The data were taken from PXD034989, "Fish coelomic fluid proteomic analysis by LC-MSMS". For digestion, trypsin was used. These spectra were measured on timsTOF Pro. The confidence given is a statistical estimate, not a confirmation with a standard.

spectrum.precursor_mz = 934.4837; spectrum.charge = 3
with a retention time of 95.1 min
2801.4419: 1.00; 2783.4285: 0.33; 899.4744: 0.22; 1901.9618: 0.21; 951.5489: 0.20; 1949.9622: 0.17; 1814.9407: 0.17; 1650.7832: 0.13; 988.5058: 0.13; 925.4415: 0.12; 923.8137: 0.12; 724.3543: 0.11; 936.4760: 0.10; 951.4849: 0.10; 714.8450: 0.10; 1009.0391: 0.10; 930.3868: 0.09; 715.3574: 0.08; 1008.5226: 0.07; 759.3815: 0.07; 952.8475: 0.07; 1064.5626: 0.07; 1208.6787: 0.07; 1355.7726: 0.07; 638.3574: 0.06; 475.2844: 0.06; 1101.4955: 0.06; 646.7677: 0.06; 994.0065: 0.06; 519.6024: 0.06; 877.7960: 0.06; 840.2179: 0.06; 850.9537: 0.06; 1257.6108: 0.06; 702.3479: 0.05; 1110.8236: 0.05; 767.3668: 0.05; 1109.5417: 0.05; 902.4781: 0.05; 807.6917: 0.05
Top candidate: QKDSNTLLSPM[Oxidation]NTFGSLVTLYLGASK
Estimated confidence: strong, 90%
PTMs: oxidation on M11
Chemical formula: C123H201N31O41S
Calculated mass: 2800.4317 Da
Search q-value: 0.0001
Measured neutral mass: 2800.429 Da
Peaks accounted for: y5 475.28 | y6 638.36 | b13-H2O²⁺ 714.85 | y17-NH3²⁺ 899.47 | y18²⁺ 951.48 | y9 951.55 | y20²⁺ 1064.56 | y12 1208.68 | y13 1355.77 | b15 1650.78 | y17 1814.94 | y18 1901.96 | b18 1949.96 | precursor 2801.44